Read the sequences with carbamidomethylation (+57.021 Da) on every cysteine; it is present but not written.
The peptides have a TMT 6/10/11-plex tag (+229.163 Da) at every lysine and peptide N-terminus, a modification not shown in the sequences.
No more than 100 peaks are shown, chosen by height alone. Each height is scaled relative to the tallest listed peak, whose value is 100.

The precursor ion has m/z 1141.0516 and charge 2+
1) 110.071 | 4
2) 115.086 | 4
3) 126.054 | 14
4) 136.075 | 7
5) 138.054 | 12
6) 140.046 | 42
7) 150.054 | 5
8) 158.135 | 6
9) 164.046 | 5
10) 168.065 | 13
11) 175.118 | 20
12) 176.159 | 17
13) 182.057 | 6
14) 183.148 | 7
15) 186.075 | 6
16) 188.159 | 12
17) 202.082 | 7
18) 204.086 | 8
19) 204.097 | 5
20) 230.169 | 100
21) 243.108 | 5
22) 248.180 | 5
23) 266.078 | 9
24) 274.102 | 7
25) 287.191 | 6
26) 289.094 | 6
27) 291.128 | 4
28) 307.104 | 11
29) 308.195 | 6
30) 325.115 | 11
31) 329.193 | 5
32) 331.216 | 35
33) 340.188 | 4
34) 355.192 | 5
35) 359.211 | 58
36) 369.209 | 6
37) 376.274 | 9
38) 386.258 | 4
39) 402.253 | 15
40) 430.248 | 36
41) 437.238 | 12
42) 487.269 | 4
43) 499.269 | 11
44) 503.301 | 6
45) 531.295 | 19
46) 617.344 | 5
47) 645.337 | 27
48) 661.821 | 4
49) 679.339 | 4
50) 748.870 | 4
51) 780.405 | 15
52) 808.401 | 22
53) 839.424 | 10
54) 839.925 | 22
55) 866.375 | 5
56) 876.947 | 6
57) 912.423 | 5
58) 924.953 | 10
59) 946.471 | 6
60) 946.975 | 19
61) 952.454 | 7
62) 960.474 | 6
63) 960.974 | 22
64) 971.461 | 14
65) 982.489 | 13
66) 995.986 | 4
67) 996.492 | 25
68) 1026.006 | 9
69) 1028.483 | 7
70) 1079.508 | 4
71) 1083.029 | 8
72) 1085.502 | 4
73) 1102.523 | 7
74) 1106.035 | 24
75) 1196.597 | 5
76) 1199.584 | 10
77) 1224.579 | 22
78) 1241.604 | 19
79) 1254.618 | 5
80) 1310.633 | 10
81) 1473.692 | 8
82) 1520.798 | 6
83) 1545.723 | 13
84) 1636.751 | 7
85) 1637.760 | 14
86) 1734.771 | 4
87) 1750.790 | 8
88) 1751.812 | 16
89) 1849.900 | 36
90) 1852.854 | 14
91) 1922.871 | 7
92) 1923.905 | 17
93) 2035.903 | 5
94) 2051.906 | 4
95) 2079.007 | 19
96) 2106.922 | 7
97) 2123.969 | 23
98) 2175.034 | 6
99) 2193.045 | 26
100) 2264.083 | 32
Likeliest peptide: EATNYYGGRPPIEGNAASNA - high, 99%
PTMs: only the fixed ones
Elemental formula: C95[13C]4H150N27[15N]O34
Bond coverage: 14 of 19
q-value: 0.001
From protein: VWFA domain-containing protein (NEMVEDRAFT_v1g222619, A8DUP6)
Species: Nematostella vectensis
Peptide ends: one end was not made by the enzyme
Ion assignments: immonium Y (136.075) | y(2) (204.097) | tag ion (230.169) | GNA internal (243.108) | y(3)-NH3 (274.102) | y(3) (291.128) | PPI internal (308.195) | a(1) (331.216) | b(1) (359.211) | a(2) (402.253) | b(2) (430.248) | PPIE internal (437.238) | a(3) (503.301) | b(3) (531.295) | a(4) (617.344) | b(4) (645.337) | a(5) (780.405) | b(5) (808.401) | b(13)++ (839.424) | b(15)++ (924.953) | b(16)++ (960.474) | b(6) (971.461) | b(17)++ (995.986) | b(7) (1028.483) | b(8) (1085.502) | y(12) (1196.597) | b(9)-NH3 (1224.579) | b(9) (1241.604) | y(14) (1310.633) | y(15) (1473.692) | y(16) (1636.751) | y(17) (1750.790) | y(19) (1922.871) | b(19)-NH3 (2175.034)

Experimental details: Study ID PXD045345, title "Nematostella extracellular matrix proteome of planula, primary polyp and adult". The biological material was derived from Nematostella vectensis. Conditions of this sample: material: decellularized mesoglea (extracellular matrix). enzyme=trypsin. These spectra were measured on Q Exactive.